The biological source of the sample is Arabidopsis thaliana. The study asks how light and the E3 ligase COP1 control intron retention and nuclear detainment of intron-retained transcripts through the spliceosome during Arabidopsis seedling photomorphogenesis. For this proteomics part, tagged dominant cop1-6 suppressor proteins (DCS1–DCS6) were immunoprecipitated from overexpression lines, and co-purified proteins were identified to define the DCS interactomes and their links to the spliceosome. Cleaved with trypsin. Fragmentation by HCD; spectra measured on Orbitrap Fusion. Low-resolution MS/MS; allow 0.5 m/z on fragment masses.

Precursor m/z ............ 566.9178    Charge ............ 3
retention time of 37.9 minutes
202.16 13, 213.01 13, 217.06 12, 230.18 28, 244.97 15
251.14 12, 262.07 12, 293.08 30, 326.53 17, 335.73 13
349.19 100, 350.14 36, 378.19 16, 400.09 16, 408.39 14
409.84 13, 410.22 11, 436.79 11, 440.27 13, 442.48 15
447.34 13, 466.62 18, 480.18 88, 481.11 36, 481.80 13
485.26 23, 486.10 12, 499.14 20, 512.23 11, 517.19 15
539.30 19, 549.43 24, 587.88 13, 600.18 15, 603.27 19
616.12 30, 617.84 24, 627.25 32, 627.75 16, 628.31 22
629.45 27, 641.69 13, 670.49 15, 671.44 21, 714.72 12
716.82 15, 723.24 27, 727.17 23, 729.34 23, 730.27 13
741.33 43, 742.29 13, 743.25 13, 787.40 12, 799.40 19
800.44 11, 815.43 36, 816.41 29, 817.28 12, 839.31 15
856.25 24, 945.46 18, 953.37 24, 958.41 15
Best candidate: NDEKEINDNFMSSR [0.99]
Modifications: none
Formula: C68H107N21O28S
Precursor mass error: +0.0 ppm
Bonds covered: 8 of 13
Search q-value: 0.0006
Measured neutral mass: 1697.732 Da
Residues the ladder does not order: N1-E5, S13-R14
Fragment matches: {"y2": 262.07, "y3": 349.19, "y4": 480.18, "y5": 627.25, "y6": 741.33, "y7": 856.25, "b5": 616.12, "b6": 729.34, "b8": 958.41, "b2-NH3": 213.01, "y4 iso1": 481.11, "b6 iso1": 730.27, "y6 iso1": 742.29}